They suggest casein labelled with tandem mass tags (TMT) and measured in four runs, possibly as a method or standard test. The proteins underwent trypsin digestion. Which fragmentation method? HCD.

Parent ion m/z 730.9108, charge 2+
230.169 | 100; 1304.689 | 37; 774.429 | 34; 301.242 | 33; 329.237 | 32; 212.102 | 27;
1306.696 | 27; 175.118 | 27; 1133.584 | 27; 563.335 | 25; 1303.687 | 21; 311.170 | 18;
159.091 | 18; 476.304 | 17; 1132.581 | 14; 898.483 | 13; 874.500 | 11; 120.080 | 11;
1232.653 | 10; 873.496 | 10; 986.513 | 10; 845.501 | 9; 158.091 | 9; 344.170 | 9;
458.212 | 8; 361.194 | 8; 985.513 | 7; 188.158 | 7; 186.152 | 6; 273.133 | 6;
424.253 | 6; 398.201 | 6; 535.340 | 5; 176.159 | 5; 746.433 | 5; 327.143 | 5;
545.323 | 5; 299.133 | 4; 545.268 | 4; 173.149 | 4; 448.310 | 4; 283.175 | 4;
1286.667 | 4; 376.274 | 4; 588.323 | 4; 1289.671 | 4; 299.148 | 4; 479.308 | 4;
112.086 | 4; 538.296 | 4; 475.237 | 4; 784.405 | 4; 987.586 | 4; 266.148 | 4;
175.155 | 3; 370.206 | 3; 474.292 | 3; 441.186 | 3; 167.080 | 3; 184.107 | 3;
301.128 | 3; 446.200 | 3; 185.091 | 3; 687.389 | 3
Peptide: (tmt)-VFSPNVLNWR (0.99)
Theoretical neutral mass: 1459.8139 Da | Matched intensity: 70% | Bond coverage: 8 of 9 | Observed mass: 1459.807 Da | Residues whose order the peaks leave open: P4-N5
Matched peaks: 175.12 (y1), 361.19 (y2), 475.24 (y3), 588.32 (y4), 687.39 (y5), 898.48 (y7), 985.51 (y8), 1132.58 (y9), 329.24 (b1), 476.30 (b2), 563.34 (b3), 774.43 (b5), 873.50 (b6), 158.09 (y1-NH3), 344.17 (y2-NH3), 458.21 (y3-NH3), 784.41 (y6-NH3), 545.32 (b3-H2O), 301.24 (a1), 448.31 (a2), 535.34 (a3), 746.43 (a5), 845.50 (a6), 167.08 (int SP-H2O), 184.11 (int PN-CO), 185.09 (int SP), 212.10 (int PN), 273.13 (int NW-CO), 299.13 (int SPN), 301.13 (int NW), 311.17 (int PNV), 398.20 (int SPNV), 424.25 (int PNVL), 446.20 (int FSPN), 538.30 (int PNVLN), 112.09 (imm R-NH3), 120.08 (imm F), 159.09 (imm W), 230.17 (cleaved tag)